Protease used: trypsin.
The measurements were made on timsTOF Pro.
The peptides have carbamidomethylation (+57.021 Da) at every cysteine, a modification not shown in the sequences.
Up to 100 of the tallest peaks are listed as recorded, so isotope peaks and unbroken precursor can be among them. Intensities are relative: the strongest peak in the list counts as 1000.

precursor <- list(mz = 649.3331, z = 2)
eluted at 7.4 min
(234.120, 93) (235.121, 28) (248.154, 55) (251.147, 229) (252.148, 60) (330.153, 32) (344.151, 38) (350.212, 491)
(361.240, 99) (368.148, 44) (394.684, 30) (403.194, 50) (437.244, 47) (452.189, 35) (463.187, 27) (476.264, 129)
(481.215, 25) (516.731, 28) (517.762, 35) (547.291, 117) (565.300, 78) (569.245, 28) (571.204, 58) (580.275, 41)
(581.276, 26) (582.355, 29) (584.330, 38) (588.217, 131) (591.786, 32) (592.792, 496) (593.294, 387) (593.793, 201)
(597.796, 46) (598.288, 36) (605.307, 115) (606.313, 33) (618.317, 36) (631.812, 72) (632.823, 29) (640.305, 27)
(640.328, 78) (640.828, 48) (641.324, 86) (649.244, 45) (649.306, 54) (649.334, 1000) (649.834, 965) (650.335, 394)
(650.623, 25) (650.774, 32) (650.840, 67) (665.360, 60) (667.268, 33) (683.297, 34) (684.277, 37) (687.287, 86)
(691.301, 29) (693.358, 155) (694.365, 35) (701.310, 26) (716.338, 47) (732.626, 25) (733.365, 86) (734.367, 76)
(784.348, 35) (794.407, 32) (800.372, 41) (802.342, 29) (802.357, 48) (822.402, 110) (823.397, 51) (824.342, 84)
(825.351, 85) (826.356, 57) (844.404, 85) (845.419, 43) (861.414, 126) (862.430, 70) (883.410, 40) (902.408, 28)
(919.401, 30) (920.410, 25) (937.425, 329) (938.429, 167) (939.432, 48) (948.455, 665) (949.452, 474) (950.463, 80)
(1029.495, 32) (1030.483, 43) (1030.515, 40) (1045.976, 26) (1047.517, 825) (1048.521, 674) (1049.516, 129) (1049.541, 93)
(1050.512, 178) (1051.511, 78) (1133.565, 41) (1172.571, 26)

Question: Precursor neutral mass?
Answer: Computed: 1296.652 Da. Method: (m/z − 1.00728) × 2.

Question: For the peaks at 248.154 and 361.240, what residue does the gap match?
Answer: They sit 113.086 apart, and that matches leucine or isoleucine (L/I) (residue mass 113.084).

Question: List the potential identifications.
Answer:
  LHVSQQEDITK | 0.99

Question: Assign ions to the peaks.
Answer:
649.334,precursor^2
649.834,precursor^2 iso1
1047.517,y9
1048.521,y9 iso1
948.455,y8
592.792,y10^2
350.212,b3
949.452,y8 iso1
650.335,precursor^2 iso2
593.294,y10^2 iso1
937.425,b8
251.147,b2
593.793,y10^2 iso2
1050.512,b9
938.429,b8 iso1
693.358,b6
1049.516,y9 iso2
476.264,y4
861.414,y7
547.291,b5-H2O
605.307,y5
822.402,b7
361.240,y3
733.365,y6
950.463,y8 iso2
565.300,b5
640.328,precursor-H2O^2
1051.511,b9 iso1
734.367,y6 iso1
650.840,precursor^2 iso3
252.148,b2 iso1
665.360,a6
248.154,y2
403.194,b7-NH3^2
640.828,precursor-H2O^2 iso1
939.432,b8 iso2
716.338,y6-NH3
437.244,b4
1030.483,y9-NH3
344.151,internal-SQQ
694.365,b6 iso1
606.313,y5 iso1
794.407,a7

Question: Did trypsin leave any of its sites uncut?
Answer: The peptide contains none.

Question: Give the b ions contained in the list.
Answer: b2, b3, b4, b5, b6, b7, b8 and b9.

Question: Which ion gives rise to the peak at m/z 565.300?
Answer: The signal at m/z 565.300 is annotated b5: the first 5 residues (LHVSQ), charge 1+.